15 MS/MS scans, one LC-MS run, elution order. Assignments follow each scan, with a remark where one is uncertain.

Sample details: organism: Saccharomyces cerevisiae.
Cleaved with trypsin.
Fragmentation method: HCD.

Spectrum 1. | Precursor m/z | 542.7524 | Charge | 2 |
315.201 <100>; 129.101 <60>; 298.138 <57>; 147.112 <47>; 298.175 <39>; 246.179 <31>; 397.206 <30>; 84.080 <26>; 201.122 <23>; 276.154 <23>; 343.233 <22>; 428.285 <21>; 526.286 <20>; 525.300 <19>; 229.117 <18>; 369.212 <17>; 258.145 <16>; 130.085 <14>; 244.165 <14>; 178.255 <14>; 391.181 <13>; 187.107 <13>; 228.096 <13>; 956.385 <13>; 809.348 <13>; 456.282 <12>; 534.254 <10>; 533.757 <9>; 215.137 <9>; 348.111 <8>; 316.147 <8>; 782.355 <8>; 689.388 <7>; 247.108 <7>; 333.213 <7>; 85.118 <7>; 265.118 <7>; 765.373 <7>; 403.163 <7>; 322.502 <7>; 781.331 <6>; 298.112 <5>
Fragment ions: y1 (147.112), y2 (276.154), y3 (391.181), y6 (782.355), b6 (809.348), y1-H2O (129.101), y1-NH3 (130.085), y2-H2O (258.145), immonium K-NH3 (84.080)
Proposed peptide: KC[+71.0371]DIYN[+0.9840]EK
How sure: 0.90

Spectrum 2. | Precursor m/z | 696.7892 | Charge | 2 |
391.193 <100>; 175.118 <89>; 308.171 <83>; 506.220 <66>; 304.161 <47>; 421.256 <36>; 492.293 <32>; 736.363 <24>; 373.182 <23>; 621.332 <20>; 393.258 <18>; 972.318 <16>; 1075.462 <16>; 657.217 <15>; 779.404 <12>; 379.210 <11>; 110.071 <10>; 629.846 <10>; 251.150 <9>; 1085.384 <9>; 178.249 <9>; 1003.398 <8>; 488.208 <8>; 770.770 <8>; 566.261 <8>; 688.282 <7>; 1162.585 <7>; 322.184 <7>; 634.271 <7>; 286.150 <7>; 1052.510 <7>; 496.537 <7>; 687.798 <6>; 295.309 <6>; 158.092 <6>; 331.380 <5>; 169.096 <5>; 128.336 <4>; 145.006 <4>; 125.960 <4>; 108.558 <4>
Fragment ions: y1 (175.118), y2 (304.161), y3 (391.193), y4 (506.220), y5 (657.217), y8 (972.318), b3 (308.171), b4 (421.256), b5 (492.293), b6 (621.332), b7 (736.363), y1-NH3 (158.092), y2-H2O (286.150), y3-H2O (373.182), y4-H2O (488.208), a4 (393.258), parent-NH3²⁺ (688.282), internal HL (251.150), internal GHLA (379.210), immonium H (110.071)
Proposed peptide: IGHLAEDC[+47.9847]DSER
How sure: 0.40

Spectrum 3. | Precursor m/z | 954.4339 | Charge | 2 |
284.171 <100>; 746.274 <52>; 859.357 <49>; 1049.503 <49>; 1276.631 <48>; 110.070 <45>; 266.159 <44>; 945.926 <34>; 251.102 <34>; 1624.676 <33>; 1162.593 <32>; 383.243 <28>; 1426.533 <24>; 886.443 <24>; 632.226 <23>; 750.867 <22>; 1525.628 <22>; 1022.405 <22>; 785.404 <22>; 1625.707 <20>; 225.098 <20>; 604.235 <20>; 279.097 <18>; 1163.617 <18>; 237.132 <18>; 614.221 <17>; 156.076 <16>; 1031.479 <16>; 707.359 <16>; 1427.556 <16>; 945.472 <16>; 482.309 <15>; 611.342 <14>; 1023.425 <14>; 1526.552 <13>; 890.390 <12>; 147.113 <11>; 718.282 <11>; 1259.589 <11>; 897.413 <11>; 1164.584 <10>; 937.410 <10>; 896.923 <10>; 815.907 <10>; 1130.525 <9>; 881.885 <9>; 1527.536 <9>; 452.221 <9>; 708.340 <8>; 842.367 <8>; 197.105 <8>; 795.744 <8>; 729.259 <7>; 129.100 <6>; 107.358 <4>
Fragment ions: y1 (147.113), y2 (284.171), y3 (383.243), y4 (482.309), y5 (611.342), y6 (785.404), y7 (886.443), y8 (1049.503), y9 (1162.593), y10 (1276.631), y11²⁺ (707.359), y12²⁺ (750.867), y14²⁺ (896.923), b2 (279.097), b5 (632.226), b6 (746.274), b7 (859.357), b8 (1022.405), b11 (1426.533), b12 (1525.628), b13 (1624.676), y2-H2O (266.159), y8-H2O (1031.479), y10-NH3 (1259.589), b5-H2O (614.221), b6-NH3 (729.259), a2 (251.102), a5 (604.235), a6 (718.282), parent-NH3²⁺ (945.926), internal SH (225.098), internal VH (237.132), internal SHNL (452.221), immonium H (110.070)
Proposed peptide: DYESHNLYTC[+71.0371]EVVHK
How sure: 0.90

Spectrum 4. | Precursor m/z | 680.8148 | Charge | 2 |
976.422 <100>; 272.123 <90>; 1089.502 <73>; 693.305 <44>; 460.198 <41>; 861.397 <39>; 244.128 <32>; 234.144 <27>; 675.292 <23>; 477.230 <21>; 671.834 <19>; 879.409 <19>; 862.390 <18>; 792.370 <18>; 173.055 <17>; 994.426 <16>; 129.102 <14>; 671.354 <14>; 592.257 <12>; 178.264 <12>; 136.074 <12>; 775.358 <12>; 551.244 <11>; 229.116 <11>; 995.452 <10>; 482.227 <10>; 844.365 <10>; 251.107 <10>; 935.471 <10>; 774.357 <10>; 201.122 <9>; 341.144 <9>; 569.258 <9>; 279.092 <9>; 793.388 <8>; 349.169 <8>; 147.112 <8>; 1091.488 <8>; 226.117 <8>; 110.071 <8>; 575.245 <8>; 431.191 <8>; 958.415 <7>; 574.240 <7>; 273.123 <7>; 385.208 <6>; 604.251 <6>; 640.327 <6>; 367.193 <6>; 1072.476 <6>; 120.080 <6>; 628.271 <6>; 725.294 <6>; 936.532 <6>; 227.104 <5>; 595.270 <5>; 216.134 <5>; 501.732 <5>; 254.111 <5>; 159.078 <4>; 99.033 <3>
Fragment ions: y1 (147.112), y2 (234.144), y3 (349.169), y4 (477.230), y5 (592.257), y6 (693.305), y7 (792.370), y8 (861.397), y9 (976.422), y10 (1089.502), b2 (173.055), b3 (272.123), b4 (385.208), b6 (569.258), y1-H2O (129.102), y2-H2O (216.134), y4-NH3 (460.198), y5-H2O (574.240), y6-H2O (675.292), y7-H2O (774.357), y8-NH3 (844.365), y9-H2O (958.415), y10-NH3 (1072.476), b3-H2O (254.111), b4-H2O (367.193), b5-H2O (482.227), b6-H2O (551.244), a3 (244.128), internal VT (201.122), internal LD (229.116)
Proposed peptide: DGVLDS[Dehydrated]VTDQDSK
How sure: 0.55
Could also be: DGVLD[Dehydrated]SVTDQDSK [0.30]

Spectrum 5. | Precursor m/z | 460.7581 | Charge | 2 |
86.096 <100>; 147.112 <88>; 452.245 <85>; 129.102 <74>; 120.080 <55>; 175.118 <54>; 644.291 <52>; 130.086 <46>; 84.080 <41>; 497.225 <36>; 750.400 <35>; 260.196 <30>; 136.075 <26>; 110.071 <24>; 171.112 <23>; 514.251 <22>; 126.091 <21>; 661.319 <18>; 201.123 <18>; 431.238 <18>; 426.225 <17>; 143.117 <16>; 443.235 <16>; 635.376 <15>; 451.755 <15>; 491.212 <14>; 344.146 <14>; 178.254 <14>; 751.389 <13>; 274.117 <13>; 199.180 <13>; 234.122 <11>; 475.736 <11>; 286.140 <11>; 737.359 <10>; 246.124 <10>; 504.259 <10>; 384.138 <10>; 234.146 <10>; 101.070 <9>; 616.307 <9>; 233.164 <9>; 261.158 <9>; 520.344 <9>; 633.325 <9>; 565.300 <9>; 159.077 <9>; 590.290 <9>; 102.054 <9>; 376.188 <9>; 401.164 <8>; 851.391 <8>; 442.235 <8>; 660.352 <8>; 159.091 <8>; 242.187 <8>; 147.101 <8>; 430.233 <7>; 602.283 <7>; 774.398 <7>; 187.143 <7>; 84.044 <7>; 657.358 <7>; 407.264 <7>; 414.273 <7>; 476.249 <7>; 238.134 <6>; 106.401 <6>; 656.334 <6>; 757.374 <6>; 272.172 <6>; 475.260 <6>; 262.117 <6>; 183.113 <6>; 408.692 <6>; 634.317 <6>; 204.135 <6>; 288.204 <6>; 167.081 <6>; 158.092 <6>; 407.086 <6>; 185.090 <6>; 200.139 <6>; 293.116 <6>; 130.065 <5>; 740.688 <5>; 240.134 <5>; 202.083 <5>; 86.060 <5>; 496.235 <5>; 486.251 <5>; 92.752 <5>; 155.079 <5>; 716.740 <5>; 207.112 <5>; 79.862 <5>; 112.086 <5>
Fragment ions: y1 (147.112), y2 (260.196), y3 (407.264), y4 (520.344), y5 (635.376), y6 (750.400), b1 (171.112), b2 (286.140), b3 (401.164), b4 (514.251), b5 (661.319), b6 (774.398), y1-H2O (129.102), y1-NH3 (130.086), y2-H2O (242.187), b3-NH3 (384.138), b4-H2O (496.235), b4-NH3 (497.225), b5-NH3 (644.291), b6-NH3 (757.374), a1 (143.117), a4 (486.251), a5 (633.325), parent-H2O²⁺ (451.755), parent-NH3²⁺ (452.245), internal LF-CO (233.164), internal LF (261.158), internal DDL (344.146), internal DLF (376.188), internal DDLF (491.212), immonium K-NH3 (84.080), immonium L/I (86.096), immonium F (120.080)
Proposed peptide: [Acetyl]-KDDLFIK
How sure: 0.90
Mods: acetylation on the N-terminus
Error: +0.2 ppm
Bonds covered: 6 of 6

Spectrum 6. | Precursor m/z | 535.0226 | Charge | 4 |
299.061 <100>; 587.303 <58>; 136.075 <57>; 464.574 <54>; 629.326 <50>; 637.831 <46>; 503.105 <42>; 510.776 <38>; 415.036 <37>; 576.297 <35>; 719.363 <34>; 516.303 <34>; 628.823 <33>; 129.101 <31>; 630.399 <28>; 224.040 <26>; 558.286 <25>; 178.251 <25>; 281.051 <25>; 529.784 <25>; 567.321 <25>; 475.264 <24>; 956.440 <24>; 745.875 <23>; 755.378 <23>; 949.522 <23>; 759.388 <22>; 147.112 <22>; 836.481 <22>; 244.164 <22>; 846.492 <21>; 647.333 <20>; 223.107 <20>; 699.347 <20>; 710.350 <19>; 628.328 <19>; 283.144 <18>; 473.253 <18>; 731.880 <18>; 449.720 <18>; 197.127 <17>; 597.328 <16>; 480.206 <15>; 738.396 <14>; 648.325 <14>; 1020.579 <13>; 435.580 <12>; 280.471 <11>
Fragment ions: no assignments
Proposed peptide: no peptide assigned

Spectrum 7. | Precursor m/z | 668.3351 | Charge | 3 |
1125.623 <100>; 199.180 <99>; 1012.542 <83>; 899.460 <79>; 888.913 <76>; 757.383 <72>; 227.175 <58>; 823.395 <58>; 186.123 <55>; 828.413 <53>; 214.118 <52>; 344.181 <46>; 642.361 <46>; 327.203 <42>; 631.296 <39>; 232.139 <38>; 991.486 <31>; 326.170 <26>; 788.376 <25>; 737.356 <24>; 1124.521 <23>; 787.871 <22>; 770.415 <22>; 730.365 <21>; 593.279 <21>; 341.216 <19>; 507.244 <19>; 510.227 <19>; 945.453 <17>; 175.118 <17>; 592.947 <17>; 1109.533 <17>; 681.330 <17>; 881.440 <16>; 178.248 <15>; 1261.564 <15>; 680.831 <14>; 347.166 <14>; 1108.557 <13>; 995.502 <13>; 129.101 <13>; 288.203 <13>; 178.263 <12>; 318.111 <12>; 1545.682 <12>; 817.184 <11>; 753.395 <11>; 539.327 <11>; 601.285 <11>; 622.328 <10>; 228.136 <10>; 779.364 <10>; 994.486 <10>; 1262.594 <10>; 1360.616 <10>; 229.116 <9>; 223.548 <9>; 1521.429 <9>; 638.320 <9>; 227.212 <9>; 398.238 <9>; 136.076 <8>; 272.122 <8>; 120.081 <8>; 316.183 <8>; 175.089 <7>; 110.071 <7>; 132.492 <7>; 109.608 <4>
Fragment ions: y1 (175.118), y2 (232.139), y3 (347.166), y4 (510.227), y5 (638.320), y9 (1124.521), y10 (1261.564), y10²⁺ (631.296), y11²⁺ (680.831), y12²⁺ (730.365), y13²⁺ (787.871), y14²⁺ (823.395), y15²⁺ (888.913), y15³⁺ (592.947), y16²⁺ (945.453), b2 (227.175), b9 (994.486), y8-H2O (991.486), y13-NH3²⁺ (779.364), a2 (199.180), internal MAD (318.111), immonium H (110.071), immonium Y (136.076), y15³⁺ 13C (593.279), y11²⁺ 13C (681.330), y13²⁺ 13C (788.376)
Proposed peptide: LLMADVVHDEELKYN[Deamidated]GR
How sure: 0.99
Mods: deamidation on N15
Error: +0.2 ppm
Bonds covered: 14 of 16

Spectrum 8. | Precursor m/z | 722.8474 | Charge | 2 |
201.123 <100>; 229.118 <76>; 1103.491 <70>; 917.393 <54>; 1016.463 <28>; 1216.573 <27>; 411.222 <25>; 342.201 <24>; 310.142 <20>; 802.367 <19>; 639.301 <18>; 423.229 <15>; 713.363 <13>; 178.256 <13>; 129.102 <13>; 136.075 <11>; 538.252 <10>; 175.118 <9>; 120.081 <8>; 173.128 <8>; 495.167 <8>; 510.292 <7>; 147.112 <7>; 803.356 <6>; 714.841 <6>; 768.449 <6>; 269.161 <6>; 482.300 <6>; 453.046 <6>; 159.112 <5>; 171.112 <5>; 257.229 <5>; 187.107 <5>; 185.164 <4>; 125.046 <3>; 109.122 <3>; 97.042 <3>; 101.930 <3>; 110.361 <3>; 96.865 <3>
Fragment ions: y1 (147.112), y2 (310.142), y3 (423.229), y4 (538.252), y5 (639.301), y6 (802.367), y7 (917.393), y8 (1016.463), y9 (1103.491), y10 (1216.573), b2 (229.118), b3 (342.201), y1-H2O (129.102), b4-H2O (411.222), b5-H2O (510.292), a2 (201.123), internal SV-CO (159.112), internal SV (187.107), immonium Y (136.075)
Proposed peptide: DILSVDYTDIM[Dioxidation]K
How sure: 0.90
Mods: dioxidation on M11
Error: -0.0 ppm
Bonds covered: 10 of 11

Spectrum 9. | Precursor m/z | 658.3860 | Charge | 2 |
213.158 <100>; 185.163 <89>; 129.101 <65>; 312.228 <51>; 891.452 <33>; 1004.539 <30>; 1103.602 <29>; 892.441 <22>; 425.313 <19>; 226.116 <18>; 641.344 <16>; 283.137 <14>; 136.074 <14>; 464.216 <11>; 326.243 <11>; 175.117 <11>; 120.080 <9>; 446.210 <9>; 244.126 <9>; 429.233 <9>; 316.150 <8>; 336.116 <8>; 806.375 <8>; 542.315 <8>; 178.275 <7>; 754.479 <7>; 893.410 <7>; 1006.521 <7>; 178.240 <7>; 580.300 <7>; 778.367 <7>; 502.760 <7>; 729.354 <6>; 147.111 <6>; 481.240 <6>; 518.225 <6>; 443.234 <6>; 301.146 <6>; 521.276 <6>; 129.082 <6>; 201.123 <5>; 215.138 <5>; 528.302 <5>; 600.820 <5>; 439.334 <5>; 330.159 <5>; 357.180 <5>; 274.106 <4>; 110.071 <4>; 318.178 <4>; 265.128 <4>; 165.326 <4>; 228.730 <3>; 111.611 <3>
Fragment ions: y1 (147.111), y3 (318.178), y4 (481.240), y5 (580.300), y7 (778.367), y8 (891.452), y9 (1004.539), y10 (1103.602), b2 (213.158), b3 (312.228), b4 (425.313), y1-H2O (129.101), y2-NH3 (244.126), y3-NH3 (301.146), y4-NH3 (464.216), a2 (185.163), internal IVI (326.243), immonium Y (136.074)
Proposed peptide: VIVILT[Dehydrated]DVYGNK
How sure: 0.55
Could also be: VIVILTD[Dehydrated]VYGNK [0.35]

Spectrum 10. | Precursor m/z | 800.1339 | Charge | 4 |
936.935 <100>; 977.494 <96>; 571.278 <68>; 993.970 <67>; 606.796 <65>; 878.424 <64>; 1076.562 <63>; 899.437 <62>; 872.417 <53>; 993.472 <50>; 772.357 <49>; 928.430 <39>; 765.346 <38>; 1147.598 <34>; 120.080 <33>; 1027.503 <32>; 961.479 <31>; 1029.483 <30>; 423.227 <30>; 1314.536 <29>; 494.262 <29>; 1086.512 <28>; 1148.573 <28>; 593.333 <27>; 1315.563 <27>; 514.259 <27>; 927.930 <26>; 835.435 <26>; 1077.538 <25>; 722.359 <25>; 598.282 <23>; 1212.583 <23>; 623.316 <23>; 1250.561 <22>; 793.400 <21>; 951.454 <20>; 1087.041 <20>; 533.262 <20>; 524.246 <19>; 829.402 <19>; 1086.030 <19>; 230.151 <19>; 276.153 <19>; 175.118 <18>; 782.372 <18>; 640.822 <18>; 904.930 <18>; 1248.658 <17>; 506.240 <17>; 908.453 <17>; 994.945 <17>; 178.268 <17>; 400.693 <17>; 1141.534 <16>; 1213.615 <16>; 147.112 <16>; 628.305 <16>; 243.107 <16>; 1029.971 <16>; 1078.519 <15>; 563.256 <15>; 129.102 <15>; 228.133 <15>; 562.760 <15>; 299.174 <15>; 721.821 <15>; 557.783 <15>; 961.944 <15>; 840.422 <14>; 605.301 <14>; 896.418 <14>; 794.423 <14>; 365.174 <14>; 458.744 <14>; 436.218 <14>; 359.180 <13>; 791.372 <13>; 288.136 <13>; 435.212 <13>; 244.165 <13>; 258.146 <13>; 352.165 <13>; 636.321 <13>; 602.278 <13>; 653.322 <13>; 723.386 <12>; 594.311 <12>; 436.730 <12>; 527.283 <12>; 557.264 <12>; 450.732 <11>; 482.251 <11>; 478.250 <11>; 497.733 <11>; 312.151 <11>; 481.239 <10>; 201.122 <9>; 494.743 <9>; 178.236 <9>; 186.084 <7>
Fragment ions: y1 (147.112), y2 (276.153), y3 (423.227), y4 (494.262), y5 (593.333), y6 (722.359), y7 (793.400), y8 (908.453), y12 (1314.536), y13²⁺ (721.821), y14²⁺ (772.357), y16²⁺ (872.417), y17²⁺ (936.935), y18²⁺ (993.472), y20²⁺ (1086.030), b6²⁺ (365.174), b7²⁺ (400.693), b8 (899.437), b9 (1027.503), b9²⁺ (514.259), b10 (1141.534), b10²⁺ (571.278), b11 (1212.583), b11²⁺ (606.796), b16²⁺ (878.424), y1-H2O (129.102), y2-H2O (258.146), y12-CH4SO (1250.561), y17-CH4SO²⁺ (904.930), y17-H2O²⁺ (927.930), y17-NH3²⁺ (928.430), y18-CH4SO²⁺ (961.479), b7-H2O (782.372), b10-NH3²⁺ (562.760), b11-NH3²⁺ (598.282), internal VT (201.122), internal VQ (228.133), internal TK (230.151), internal QN (243.107), internal AVQ (299.174), immonium F (120.080), y18²⁺ 13C (993.970)
Proposed peptide: FPM[Oxidation]HVTAVQNAIESITKGDSM[Oxidation]DAEVAFEK
How sure: 0.70

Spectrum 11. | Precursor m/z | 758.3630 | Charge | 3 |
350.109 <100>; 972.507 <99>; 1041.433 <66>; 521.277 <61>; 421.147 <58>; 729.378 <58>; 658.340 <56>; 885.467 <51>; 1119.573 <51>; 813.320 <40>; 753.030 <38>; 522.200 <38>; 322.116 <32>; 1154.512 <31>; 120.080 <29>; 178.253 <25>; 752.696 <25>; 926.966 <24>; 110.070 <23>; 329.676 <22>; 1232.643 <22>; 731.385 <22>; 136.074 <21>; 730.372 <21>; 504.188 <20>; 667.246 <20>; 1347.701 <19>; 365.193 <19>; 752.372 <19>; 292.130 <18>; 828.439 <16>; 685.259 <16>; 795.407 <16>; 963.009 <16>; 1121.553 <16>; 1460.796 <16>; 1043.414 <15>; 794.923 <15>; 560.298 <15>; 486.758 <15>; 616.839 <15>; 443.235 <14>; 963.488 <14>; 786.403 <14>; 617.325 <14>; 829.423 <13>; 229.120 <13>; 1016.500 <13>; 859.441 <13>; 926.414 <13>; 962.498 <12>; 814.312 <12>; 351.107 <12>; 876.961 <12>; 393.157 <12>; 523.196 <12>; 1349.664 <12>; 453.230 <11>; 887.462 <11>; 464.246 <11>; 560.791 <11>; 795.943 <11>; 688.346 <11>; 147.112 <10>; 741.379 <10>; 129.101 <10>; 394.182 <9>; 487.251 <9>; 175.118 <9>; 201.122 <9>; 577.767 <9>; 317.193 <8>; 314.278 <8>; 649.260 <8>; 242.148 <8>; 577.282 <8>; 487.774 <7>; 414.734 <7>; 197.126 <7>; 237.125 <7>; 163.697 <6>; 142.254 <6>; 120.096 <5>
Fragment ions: y1 (175.118), y3 (317.193), y5 (521.277), y6 (658.340), y6²⁺ (329.676), y7 (729.378), y7²⁺ (365.193), y8 (828.439), y8²⁺ (414.734), y9 (885.467), y9²⁺ (443.235), y10 (972.507), y10²⁺ (486.758), y11 (1119.573), y11²⁺ (560.298), y12 (1232.643), y12²⁺ (616.839), y13 (1347.701), y15²⁺ (794.923), y17²⁺ (926.966), y18²⁺ (962.498), b3 (350.109), b4 (421.147), b5 (522.200), b6 (685.259), b7 (813.320), b8 (926.414), b9 (1041.433), b10 (1154.512), b10²⁺ (577.767), y15-NH3²⁺ (786.403), b5-H2O (504.188), b6-H2O (667.246), a3 (322.116), parent-H2O³⁺ (752.372), parent-NH3³⁺ (752.696), internal LD-CO (201.122), internal LD (229.120), internal YQ (292.130), immonium H (110.070), immonium F (120.080), immonium Y (136.074), parent-NH3³⁺ 13C (753.030)
Proposed peptide: DN[Ammonia-loss]HATYQLDLFSGVAHGFAAR
How sure: 0.70

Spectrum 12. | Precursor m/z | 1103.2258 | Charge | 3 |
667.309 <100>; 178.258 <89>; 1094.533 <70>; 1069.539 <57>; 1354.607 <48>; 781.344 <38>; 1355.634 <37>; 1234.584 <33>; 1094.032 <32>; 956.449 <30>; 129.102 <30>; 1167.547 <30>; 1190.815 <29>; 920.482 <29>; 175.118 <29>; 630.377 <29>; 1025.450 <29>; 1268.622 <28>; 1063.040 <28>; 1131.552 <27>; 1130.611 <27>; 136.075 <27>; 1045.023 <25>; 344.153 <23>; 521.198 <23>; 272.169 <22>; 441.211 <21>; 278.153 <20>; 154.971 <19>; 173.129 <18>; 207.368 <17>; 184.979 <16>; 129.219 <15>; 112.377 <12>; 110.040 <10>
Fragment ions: y2 (278.153), y3 (441.211), y5 (667.309), y6 (781.344), y13 (1354.607), b9 (956.449), b10 (1069.539), y1-H2O (129.102), y23-NH3²⁺ (1167.547), internal GSQA (344.153), internal PEYM (521.198), immonium Y (136.075)
Proposed peptide: LPATEM[Oxidation]SPLIQLSVGSQAISTGSGALNPEYMK with an M+1 precursor
How sure: 0.60

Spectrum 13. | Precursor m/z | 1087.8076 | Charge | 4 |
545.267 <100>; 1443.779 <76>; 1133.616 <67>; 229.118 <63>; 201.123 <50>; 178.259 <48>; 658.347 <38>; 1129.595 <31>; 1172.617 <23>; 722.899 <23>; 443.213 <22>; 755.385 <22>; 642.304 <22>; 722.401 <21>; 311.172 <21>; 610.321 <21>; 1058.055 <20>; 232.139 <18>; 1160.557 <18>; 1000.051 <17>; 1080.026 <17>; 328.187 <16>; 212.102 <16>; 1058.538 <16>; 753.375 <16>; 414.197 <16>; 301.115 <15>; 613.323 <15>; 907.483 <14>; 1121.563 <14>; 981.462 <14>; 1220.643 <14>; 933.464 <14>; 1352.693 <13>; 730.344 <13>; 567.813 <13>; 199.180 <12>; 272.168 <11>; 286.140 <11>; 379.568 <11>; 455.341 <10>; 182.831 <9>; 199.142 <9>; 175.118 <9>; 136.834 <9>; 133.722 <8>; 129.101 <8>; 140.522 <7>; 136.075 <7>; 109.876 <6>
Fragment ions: y9 (1133.616), y12 (1443.779), y12²⁺ (722.401), y18²⁺ (1000.051), b2 (229.118), b3 (328.187), b4 (443.213), b6 (613.323), y1-H2O (129.101), a2 (201.123), internal DLG (286.140), internal QN[Deamidated]G (301.115), internal PNV (311.172), immonium Y (136.075), y12²⁺ 13C (722.899)
Proposed peptide: DLVDLGIWDEGM[Oxidation]KQYLITQN[Deamidated]GSIQGLPNVPQELKDLYK
How sure: 0.55

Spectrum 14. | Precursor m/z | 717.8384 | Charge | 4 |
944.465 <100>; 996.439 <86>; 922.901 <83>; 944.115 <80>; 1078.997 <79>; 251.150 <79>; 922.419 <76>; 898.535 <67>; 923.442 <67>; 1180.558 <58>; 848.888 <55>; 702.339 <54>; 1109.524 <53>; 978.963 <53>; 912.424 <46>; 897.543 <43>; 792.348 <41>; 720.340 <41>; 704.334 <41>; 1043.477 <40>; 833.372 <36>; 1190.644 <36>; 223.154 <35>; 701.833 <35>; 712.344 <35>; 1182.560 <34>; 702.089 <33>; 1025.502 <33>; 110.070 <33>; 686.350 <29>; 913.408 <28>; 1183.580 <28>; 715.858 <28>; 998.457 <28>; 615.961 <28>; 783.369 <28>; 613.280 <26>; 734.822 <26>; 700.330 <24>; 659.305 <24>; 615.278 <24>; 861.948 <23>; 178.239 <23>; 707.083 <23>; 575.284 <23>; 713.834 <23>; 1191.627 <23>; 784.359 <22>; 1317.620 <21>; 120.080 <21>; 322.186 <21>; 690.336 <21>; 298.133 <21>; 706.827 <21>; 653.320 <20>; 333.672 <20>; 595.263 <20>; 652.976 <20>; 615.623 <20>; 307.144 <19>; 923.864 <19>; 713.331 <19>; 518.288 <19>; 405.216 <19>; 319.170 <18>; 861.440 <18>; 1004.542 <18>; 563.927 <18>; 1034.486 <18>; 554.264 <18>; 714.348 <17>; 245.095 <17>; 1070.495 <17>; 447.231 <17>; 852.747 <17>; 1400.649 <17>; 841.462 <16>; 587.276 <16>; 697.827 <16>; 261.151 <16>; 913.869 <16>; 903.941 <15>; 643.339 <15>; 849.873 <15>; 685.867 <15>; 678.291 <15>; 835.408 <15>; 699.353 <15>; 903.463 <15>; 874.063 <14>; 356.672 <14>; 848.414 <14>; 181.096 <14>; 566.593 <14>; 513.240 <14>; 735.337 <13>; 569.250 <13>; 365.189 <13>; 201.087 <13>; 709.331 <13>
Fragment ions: y3 (319.170), y4 (447.231), y5 (575.284), y6 (704.334), y7 (833.372), y8 (996.439), y9 (1109.524), y10 (1180.558), y11 (1317.620), y11²⁺ (659.305), y12²⁺ (715.858), y13²⁺ (792.348), y14²⁺ (848.888), y15²⁺ (922.419), y15³⁺ (615.278), y16²⁺ (978.963), y16³⁺ (652.976), y17²⁺ (1043.477), y18²⁺ (1078.997), b2 (251.150), b3 (365.189), b5 (613.280), b5²⁺ (307.144), b6 (712.344), b6²⁺ (356.672), b7 (783.369), b8 (912.424), b9 (1025.502), b11²⁺ (643.339), b15³⁺ (587.276), y15-H2O²⁺ (913.408), y17-H2O²⁺ (1034.486), y18-NH3²⁺ (1070.495), b5-H2O (595.263), b5-H2O²⁺ (298.133), a2 (223.154), parent-CH4SO⁴⁺ (701.833), parent-H2O⁴⁺ (713.331), internal AE (201.087), internal IHA (322.186), immonium H (110.070), immonium F (120.080), parent-CH4SO⁴⁺ 13C (702.089), parent-CH4SO⁴⁺ 13C2 (702.339)
Proposed peptide: HLNM[Oxidation]TVAELFLDIHAIYEEQQGSR, carrying a calcium ion in place of two protons (+37.947 Da) at an undetermined site
How sure: 0.90

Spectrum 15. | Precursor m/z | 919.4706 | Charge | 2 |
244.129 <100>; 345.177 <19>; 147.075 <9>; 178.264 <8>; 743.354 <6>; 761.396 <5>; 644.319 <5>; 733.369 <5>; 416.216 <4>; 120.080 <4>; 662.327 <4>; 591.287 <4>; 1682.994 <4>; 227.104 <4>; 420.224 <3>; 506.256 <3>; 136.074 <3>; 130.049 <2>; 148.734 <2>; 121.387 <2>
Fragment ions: y1 (147.075), y2 (244.129), y3 (345.177), b6 (591.287), b7 (662.327), b8 (761.396), y1-NH3 (130.049), y2-NH3 (227.104), b7-H2O (644.319), internal QSVT (416.216), immonium F (120.080)
Proposed peptide: GEFTGVAVASFLQSVTPQ
How sure: 0.90
Mods: none
Error: +0.5 ppm
Bonds covered: 6 of 17